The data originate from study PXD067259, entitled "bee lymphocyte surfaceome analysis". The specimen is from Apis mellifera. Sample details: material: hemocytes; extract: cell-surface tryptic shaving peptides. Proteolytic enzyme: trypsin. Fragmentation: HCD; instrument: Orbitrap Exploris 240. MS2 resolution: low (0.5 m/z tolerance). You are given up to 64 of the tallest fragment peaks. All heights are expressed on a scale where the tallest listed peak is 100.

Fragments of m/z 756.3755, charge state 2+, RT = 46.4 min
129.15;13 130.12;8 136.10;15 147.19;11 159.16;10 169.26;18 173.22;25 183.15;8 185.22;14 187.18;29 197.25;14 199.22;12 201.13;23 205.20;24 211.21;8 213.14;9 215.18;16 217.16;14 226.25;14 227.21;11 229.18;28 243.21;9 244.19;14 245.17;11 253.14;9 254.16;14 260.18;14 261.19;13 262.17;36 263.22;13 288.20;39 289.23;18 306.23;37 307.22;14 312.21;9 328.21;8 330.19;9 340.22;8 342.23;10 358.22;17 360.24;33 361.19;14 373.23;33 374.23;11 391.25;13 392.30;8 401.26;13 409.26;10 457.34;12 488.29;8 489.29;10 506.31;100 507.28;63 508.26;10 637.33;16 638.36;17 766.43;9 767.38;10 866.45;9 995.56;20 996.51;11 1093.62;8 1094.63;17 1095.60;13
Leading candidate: FGTIVEVEMPFDK 99%
Elemental formula: C70H106N14O21S
Calculated mass: 1510.7378 Da
From protein: RNA-binding protein squid isoform X1 (LOC408936, A0A7M7R4Y7)
Protein positions: 157-169
Precursor neutral mass: 1510.736 Da
Fragment annotation:
y1-H2O 129.15
y1 147.19
b2-H2O 187.18
b2 205.20
y2-H2O 244.19
y2 262.17
b3-H2O 288.20
b3 306.23
a4 or y3-H2O 391.25
b4-H2O 401.26
y3 409.26
y4-H2O 488.29
y4-NH3 489.29
y4 506.31
y5 637.33
y6 766.43
y9 1093.62